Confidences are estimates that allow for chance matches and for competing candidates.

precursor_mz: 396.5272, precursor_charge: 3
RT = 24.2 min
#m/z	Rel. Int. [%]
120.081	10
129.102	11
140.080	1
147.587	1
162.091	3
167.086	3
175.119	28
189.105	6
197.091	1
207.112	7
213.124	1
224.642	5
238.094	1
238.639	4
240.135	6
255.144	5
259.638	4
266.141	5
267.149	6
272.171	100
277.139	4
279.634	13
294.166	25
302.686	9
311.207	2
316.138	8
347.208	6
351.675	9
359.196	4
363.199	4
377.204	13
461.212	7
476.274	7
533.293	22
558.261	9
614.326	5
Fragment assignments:
m/z 147.587: b(2) 2+
m/z 175.119: y(1)
m/z 189.105: b(3)-H3PO4 2+
m/z 238.094: b(3) 2+
m/z 238.639: b(4)-H3PO4 2+
m/z 255.144: y(2)-NH3
m/z 267.149: b(5)-H3PO4 2+
m/z 272.171: y(2)
m/z 277.139: b(2)-NH3
m/z 294.166: b(2)
m/z 316.138: b(5) 2+
m/z 377.204: b(3)-H3PO4
m/z 476.274: b(4)-H3PO4
m/z 533.293: b(5)-H3PO4
m/z 614.326: y(6)
Ranking:
1. RHT[Phospho]VGVADPR	0.99
Error: -0.9 ppm | Matched intensity: 66% | Backbone bonds with an ion: 6 of 9 | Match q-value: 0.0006 | Protein match: Serine/threonine-protein kinase SIK3 (SIK3, Q9Y2K2) | Protein positions: 467-476 | Measured neutral mass: 1186.560 Da | Residues the ladder does not order: R1-H2, V6-D8

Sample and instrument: The origin of the sample is Homo sapiens. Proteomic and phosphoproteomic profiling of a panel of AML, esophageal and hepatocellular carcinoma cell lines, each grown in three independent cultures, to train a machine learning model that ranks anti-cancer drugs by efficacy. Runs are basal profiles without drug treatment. Sample conditions: material: cancer cell line. Digestion: trypsin. Instrument used: Q Exactive Plus.